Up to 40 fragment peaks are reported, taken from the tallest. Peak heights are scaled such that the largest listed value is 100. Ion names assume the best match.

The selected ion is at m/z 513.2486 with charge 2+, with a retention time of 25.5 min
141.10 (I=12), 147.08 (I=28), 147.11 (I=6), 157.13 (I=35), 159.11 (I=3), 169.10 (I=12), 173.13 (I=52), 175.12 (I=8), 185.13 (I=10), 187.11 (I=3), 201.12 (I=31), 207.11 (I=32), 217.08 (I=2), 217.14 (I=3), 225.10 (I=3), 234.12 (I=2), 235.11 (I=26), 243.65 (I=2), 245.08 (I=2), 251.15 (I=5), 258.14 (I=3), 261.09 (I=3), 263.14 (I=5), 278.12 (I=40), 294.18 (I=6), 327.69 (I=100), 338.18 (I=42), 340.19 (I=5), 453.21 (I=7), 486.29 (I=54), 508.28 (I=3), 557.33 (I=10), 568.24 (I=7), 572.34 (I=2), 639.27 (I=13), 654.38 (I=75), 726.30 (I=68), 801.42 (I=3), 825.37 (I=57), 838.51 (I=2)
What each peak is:
mz,ion
173.13,a2
175.12,y1
201.12,b2
258.14,internal VSA
338.18,y2
453.21,y3
568.24,y4
639.27,y5
726.30,y6
825.37,y7
Interpretation: SLVSADDYR - firm, 99%
PTMs: none
Formula: C43H68N12O17
Theoretical neutral mass: 1024.4825 Da
Precursor mass error: +0.1 ppm
Explained intensity: 37%
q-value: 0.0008
Peptide ends: one end was not made by the enzyme
Residues whose order the peaks leave open: S1-L2

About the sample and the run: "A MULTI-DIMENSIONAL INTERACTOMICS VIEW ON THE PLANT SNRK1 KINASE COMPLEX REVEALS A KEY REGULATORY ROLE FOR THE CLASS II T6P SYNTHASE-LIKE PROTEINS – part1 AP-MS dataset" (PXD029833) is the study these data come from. The sample was prepared from Arabidopsis thaliana. Peptides were produced with trypsin as the protease.